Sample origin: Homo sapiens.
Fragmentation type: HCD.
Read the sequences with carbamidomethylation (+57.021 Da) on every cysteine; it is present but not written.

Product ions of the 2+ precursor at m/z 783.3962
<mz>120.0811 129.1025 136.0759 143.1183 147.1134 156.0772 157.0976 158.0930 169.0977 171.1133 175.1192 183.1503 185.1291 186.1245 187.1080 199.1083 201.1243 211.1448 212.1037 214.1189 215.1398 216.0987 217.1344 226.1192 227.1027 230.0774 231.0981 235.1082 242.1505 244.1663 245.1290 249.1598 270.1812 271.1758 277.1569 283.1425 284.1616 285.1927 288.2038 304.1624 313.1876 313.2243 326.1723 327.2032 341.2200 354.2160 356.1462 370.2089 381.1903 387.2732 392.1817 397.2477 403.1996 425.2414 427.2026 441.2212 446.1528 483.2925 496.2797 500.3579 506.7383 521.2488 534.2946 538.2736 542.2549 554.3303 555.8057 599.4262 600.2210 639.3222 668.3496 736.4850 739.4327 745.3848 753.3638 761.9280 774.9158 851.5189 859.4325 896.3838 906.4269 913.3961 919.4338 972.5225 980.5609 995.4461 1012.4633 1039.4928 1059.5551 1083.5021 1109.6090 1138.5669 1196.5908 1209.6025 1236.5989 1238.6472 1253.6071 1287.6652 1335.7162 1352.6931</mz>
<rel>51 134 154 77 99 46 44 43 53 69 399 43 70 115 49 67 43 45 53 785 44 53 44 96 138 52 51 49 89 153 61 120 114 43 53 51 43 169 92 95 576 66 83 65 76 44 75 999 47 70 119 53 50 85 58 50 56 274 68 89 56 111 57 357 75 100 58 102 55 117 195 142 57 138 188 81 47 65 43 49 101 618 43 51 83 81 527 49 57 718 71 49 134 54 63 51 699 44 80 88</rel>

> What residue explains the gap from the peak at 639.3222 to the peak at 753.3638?
A residue mass of 114.0429, that of asparagine (N), matches the observed gap of 114.0416.

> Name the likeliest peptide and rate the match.
#1 [Carbamyl]-GLVGLAVCNTPHER, probability 0.99

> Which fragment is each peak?
b4	370.2089
b2	214.1189
y9	1083.5021
y11	1253.6071
y7	913.3961
b3	313.1876
y8	1012.4633
y1	175.1192
y4	538.2736
b5	483.2925
y6	753.3638
a3	285.1927
y10	1196.5908
int(VG-CO)	129.1025
y5	639.3222
a2	186.1245
int(LVG)	270.1812
y4-NH3	521.2488
b6	554.3303
y2	304.1624
int(GLA)	242.1505
y8-NH3	995.4461
int(GL-CO)	143.1183
int(VGLA)	341.2200
y9^2+	542.2549
int(LA)	185.1291
int(GL)	171.1133
int(TP)	199.1083
y8^2+	506.7383
int(NT)	216.0987
y3	441.2212
int(VG)	157.0976
y1-NH3	158.0930

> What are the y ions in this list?
y1, y2, y3, y4, y5, y6, y7, y8, y9, y10 and y11.

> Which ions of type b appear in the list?
b2, b3, b4, b5 and b6.

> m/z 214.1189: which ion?
The ion at m/z 214.1189 is b2, corresponding to the first 2 residues (GL), charge 1+.

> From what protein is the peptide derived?
NADH dehydrogenase [ubiquinone] 1 alpha subcomplex subunit 5 (NDUFA5, Q16718), residues 10 to 23.